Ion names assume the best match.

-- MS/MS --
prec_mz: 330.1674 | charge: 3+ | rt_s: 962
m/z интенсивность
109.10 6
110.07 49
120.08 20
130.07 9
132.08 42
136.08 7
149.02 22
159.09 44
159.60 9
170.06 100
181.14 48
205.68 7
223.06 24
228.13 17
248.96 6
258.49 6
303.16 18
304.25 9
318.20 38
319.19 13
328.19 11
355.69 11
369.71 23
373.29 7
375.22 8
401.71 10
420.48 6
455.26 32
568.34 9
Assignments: 181.14 y1 +R[+6.0201], 318.20 y2 +H, 159.60 y2++, 455.26 y3 +H, 228.13 y3++, 568.34 y4 +L, 328.19 y5++ +S, 401.71 y6++ +M[+15.9949], 319.19 y5-H2O++, 369.71 y6-CH4SO++, 110.07 imm H, 159.09 imm W
Hits:
- WM[+15.9949]SLHHR[+6.0201]	99%
Theoretical neutral mass: 987.4804 Da
Precursor error: -0.1 ppm
Explained intensity: 49%
Protein: Platelet-activating factor acetylhydrolase IB subunit alpha1 (PAFAH1B3, Q15102)
Residues: 23-29
Observed mass: 987.480 Da
Order not fixed by the main ion series: none

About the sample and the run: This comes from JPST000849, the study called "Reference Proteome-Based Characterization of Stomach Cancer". This sample is of Homo sapiens origin. Quantitative proteomic characterization of stomach (gastric) cancer cell lines using a SILAC-labelled reference proteome as an internal standard. Several gastric cancer cell lines (SNU-1, SNU-5, SNU-16, MKN-45, MKN-74) were analysed with replicates and peptide fractionation. Conditions of this sample: strain: SNU-1; material: cells; health: stomach cancer; fraction: fraction 7. Protease: trypsin. The spectra come from Q Exactive, and fragmentation was by HCD.